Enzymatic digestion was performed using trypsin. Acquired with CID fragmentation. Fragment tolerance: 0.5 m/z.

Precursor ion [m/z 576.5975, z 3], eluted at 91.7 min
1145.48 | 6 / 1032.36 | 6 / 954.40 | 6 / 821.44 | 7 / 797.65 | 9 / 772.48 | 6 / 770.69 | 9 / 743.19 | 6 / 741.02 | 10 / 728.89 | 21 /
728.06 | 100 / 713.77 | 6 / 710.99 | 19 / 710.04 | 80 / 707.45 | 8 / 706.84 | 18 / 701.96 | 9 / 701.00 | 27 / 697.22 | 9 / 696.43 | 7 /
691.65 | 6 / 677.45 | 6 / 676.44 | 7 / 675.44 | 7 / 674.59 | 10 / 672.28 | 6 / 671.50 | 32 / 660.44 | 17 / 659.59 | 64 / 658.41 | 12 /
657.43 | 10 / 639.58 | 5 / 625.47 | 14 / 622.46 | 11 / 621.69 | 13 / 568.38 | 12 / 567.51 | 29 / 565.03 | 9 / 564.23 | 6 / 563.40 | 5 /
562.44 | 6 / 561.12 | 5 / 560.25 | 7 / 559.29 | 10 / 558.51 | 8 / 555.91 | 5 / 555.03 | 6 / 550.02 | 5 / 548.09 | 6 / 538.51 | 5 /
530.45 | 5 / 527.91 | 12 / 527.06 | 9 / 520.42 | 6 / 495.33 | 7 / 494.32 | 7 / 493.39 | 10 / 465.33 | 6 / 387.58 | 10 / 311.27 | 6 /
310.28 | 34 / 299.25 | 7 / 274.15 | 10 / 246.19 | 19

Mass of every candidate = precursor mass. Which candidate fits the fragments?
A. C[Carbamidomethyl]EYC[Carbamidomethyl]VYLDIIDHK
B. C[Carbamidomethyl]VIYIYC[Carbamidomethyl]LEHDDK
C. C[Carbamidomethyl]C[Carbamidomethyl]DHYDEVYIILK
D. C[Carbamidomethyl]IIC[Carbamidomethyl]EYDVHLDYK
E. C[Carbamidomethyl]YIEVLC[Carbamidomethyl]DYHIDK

Answer: D

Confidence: very strong, 99%
Fragment matches: 246.19 is a2+, 274.15 is b2+, 310.28 is y2+, 520.42 is y4-H2O+, 527.06 is y8++, 538.51 is y4+, 657.43 is y5-H2O+, 658.41 is y5-NH3+ or b5-H2O+, 671.50 is y10++, 701.00 is b11-H2O++, 710.04 is b11++, 728.06 is y11++, 821.44 is b6-H2O+, 954.40 is b7+